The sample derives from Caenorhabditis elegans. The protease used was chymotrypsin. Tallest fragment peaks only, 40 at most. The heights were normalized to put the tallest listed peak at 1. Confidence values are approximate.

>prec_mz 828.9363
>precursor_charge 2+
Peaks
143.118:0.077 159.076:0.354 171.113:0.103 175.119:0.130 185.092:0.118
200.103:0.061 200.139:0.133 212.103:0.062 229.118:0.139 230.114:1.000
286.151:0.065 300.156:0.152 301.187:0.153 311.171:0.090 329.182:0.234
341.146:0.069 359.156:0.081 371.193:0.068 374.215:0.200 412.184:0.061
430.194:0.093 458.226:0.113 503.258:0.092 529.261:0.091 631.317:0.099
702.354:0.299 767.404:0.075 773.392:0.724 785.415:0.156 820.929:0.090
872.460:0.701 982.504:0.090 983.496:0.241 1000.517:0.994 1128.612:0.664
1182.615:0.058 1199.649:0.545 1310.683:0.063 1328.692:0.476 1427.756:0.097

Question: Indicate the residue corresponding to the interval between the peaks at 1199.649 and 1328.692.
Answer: The spacing comes out at 129.043. That corresponds to glutamate (E), residue mass 129.043.

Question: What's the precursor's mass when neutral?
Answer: 1655.858 Da [(m/z − 1.00728) × 2].

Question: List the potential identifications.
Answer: SAAVEAKQVAAQEAQR (almost certain, 99%)

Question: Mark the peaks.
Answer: 143.118 (internal-AV-28); 159.076 (b2); 171.113 (internal-AV); 175.119 (y1); 200.103 (internal-AQ); 200.139 (internal-AK); 212.103 (b3-18); 229.118 (internal-VE); 230.114 (b3); 286.151 (y2-17); 300.156 (internal-AVE); 301.187 (a4); 311.171 (b4-18); 329.182 (b4); 371.193 (internal-AAVE); 374.215 (y3); 458.226 (b5); 503.258 (y4); 529.261 (b6); 631.317 (y5); 702.354 (y6); 767.404 (b8-18); 773.392 (y7); 785.415 (b8); 872.460 (y8); 982.504 (y9-18); 983.496 (y9-17); 1000.517 (y9); 1128.612 (y10); 1182.615 (y11-17); 1199.649 (y11); 1310.683 (y12-18); 1328.692 (y12); 1427.756 (y13)

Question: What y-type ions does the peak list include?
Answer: y1, y3, y4, y5, y6, y7, y8, y9, y10, y11, y12 and y13.